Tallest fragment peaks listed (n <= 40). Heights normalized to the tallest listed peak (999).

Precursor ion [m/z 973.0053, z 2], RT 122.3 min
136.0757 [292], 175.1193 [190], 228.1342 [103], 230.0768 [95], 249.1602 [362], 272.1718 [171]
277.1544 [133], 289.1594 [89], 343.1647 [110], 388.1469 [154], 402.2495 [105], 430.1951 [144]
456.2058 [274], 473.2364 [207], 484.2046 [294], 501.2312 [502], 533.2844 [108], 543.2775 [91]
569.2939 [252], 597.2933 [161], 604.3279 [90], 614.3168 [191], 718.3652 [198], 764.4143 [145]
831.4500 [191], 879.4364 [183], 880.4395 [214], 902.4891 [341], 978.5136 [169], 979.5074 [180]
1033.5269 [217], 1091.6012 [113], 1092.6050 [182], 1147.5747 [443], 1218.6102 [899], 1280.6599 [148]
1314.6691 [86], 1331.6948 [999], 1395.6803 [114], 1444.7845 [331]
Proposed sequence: ASDNLIIANMALNAMLNR, 0.99
Modifications: none; Calculated mass: 1943.9921 Da; Matched intensity: 69%; Backbone bonds with an ion: 14 of 17; From protein: Outer membrane efflux protein (HCBAA847_2115, A0AAI8MKR4); Residues: 224-241; Organism: Helicobacter cinaedi; Observed mass: 1943.996 Da; Residues the ladder does not order: A1-N4
Peak annotations:
1331.6948	y12
1218.6102	y11
501.2312	b5
1147.5747	y10
902.4891	y8
1444.7845	y13
484.2046	b5-17
1033.5269	y9
473.2364	a5
718.3652	y6
831.4500	y7
614.3168	b6
175.1193	y1
597.2933	b6-17
388.1469	b4
430.1951	internal SDNL
1395.6803	b14-17
343.1647	internal DNL
533.2844	y4
402.2495	y3
228.1342	internal NL
230.0768	internal DN
604.3279	y5
289.1594	y2
1314.6691	y12-17

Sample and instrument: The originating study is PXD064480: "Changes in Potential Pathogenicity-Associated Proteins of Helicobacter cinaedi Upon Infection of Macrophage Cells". In terms of species, the sample is from Helicobacter cinaedi CCUG 18818 = ATCC BAA-847. Experimental condition: strain: ATCC BAA-847. Proteolytic enzyme: trypsin. Instrument | Q Exactive HF.